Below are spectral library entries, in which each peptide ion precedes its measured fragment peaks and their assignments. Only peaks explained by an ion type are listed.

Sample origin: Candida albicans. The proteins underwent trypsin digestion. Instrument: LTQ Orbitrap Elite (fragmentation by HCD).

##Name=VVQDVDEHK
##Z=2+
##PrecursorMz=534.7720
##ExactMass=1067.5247
No. mz rel_int annotation
1 870.392 222 y7
2 853.374 335 y7-NH3
3 852.390 116 y7-H2O
4 742.340 252 y6
5 627.315 118 y5
6 528.248 160 y4
7 427.192 310 y7-NH3++
8 426.698 70 y7-H2O++
9 413.216 106 y3
10 395.207 100 y3-H2O
11 284.173 254 y2
12 266.162 133 y2-H2O
13 199.145 262 b2
14 171.150 999 a2
15 147.114 213 y1
16 130.087 114 y1-NH3
17 129.103 209 y1-H2O
18 110.072 336 H immonium
19 101.072 178 Q immonium
//
Confidence: almost certain

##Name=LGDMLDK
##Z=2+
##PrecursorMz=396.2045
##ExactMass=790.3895
No. mz rel_int annotation
1 678.318 763 y6
2 621.295 124 y5
3 506.267 182 y4
4 375.227 197 y3
5 286.141 67 b3
6 262.141 486 y2
7 244.131 77 y2-H2O
8 171.114 192 b2
9 147.114 687 y1
10 143.119 240 a2
11 130.087 453 y1-NH3
12 129.103 999 y1-H2O
13 104.054 524 M immonium
//
Confidence: almost certain

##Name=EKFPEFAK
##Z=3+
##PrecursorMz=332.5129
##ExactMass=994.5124
No. mz rel_int annotation
1 484.257 69 b4-H2O
2 476.253 186 y4-H2O
3 405.215 68 b3
4 387.205 365 b3-H2O
5 374.171 21 internal FPE
6 365.220 158 y3
7 258.145 28 b2
8 240.135 223 b2-H2O
9 218.151 266 y2
10 201.124 101 y2-NH3
11 200.140 66 y2-H2O
12 183.114 47 y3++
13 147.114 999 y1
14 130.087 519 y1-NH3
15 129.103 819 y1-H2O
16 120.082 892 F immonium
17 102.056 276 a1
18 101.108 28 K immonium
//
Confidence: almost certain